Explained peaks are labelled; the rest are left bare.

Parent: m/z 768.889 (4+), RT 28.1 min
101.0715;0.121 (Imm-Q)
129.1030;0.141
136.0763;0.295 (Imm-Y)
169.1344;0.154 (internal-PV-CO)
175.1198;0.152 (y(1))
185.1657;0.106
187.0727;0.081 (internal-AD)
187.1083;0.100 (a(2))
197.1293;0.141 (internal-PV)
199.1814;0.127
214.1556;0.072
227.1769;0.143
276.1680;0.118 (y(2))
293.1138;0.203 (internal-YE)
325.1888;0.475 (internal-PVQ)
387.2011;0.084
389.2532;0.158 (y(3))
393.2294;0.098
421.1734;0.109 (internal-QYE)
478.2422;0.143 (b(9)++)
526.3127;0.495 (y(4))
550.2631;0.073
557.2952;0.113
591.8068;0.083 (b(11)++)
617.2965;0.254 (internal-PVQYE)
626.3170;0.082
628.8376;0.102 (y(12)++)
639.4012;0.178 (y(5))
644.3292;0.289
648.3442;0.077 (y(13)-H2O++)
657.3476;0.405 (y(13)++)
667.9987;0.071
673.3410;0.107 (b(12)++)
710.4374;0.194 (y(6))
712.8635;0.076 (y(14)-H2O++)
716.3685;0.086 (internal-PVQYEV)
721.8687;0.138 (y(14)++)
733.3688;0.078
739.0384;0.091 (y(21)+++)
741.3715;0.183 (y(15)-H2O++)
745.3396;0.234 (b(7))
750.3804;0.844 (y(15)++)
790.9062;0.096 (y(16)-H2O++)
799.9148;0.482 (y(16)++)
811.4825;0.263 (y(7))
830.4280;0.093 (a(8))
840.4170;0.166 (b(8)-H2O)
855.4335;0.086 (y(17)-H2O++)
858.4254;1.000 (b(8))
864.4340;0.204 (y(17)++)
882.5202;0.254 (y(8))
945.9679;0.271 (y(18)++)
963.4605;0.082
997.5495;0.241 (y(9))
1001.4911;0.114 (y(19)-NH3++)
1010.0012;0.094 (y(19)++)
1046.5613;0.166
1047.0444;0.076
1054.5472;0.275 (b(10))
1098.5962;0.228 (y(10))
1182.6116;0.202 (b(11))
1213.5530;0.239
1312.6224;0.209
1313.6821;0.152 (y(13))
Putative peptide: DVSKADEIPVQYEVGEGGTTDATAIHLTR (very high)
Mods: none; Chemical formula: C131H210N36O49; Intensity explained: 82%; Backbone bonds with an ion: 21 of 28; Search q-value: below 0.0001; Protein: Endoglucanase (MMP1116, Q6LY75); Protein positions: 277-305; Species: Methanococcus maripaludis; Order taken from the database: D1-E7, G18-T19

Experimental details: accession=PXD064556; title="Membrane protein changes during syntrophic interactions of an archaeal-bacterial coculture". Organisms in this study: Nitratidesulfovibrio vulgaris str. Hildenborough and Methanococcus maripaludis S2. Sample details: material: whole cells; medium: CCMA medium, anaerobic, 37 °C; time: stationary phase. Proteins were cut into peptides with trypsin. MS/MS on Orbitrap Exploris 480, fragmentation by HCD.